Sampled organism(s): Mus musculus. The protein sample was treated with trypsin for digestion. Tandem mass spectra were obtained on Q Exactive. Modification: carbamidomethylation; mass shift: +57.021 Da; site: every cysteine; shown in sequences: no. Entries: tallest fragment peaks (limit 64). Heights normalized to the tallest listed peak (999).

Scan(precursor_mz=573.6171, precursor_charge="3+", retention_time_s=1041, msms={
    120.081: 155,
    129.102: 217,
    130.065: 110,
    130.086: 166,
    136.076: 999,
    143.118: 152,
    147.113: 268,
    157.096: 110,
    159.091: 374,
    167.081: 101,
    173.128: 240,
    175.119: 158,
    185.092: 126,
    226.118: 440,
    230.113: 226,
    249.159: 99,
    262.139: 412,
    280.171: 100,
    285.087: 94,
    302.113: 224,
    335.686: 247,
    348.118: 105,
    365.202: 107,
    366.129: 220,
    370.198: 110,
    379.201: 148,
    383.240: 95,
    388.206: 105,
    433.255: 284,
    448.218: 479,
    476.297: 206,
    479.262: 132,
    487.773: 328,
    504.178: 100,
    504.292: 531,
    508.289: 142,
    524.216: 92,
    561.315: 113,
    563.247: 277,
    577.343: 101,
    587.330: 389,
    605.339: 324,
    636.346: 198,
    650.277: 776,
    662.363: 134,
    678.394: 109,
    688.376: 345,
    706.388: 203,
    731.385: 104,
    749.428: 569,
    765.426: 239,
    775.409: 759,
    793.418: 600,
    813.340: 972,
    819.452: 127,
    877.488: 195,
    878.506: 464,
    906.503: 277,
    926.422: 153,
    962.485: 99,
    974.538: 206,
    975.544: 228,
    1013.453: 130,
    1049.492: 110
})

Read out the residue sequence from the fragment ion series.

For precursor m/z 573.6171 and charge 3+: neutral mass 1717.829 Da.

y ions in order from the C-terminus, measured from water plus a proton (19.018):
y1 147.113: +128.095 = K
y2 262.139: +115.026 = D
y3 448.218: +186.079 = W
y4 563.247: +115.029 = D
y5 650.277: +87.030 = S
y6 813.340: +163.063 = Y
y7 926.422: +113.082 = L/I
y8 1013.453: +87.031 = S
Whole peptide (MH+) minus the last y ion: 705.38 = a stretch that the mass alone does not identify

Reading from the N-terminal end, the b series starts at a proton (1.007):
b(n) 433.255: +432.248 = a stretch that the mass alone does not identify
b(n) 504.292: +71.037 = A
b(n) 605.339: +101.047 = T
b(n) 706.388: +101.049 = T
b(n) 793.418: +87.030 = S
b(n) 906.503: +113.085 = L/I

From these steps alone: [432.248 Da]ATTSLYSDWDK. Each L may be isoleucine.

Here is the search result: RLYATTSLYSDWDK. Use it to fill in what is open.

432.248: RLY, 432.249 by calculation
The peptide's calculated mass is 1717.831 Da.

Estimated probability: 99%
Assigned peaks: 129.10 -> y1-H2O, 130.09 -> y1-NH3, 136.08 -> Y immonium, 147.11 -> y1, 159.09 -> W immonium, 262.14 -> y2, 302.11 -> int. DW, 348.12 -> int. YSD-H2O, 366.13 -> int. YSD, 388.21 -> b7-H2O++, 433.26 -> b3, 448.22 -> y3, 476.30 -> a4, 504.29 -> b4, 563.25 -> y4, 577.34 -> a5, 587.33 -> b5-H2O, 605.34 -> b5, 650.28 -> y5, 678.39 -> a6, 688.38 -> b6-H2O, 706.39 -> b6, 765.43 -> a7, 775.41 -> b7-H2O, 793.42 -> b7, 813.34 -> y6, 878.51 -> a8, 906.50 -> b8, 926.42 -> y7, 1013.45 -> y8
Likely interfering peptide: AVPQLQGYLR (2+), giving 175.12 -> y1, 508.29 -> y4, 636.35 -> y5, 749.43 -> y6, 877.49 -> y7, 974.54 -> y8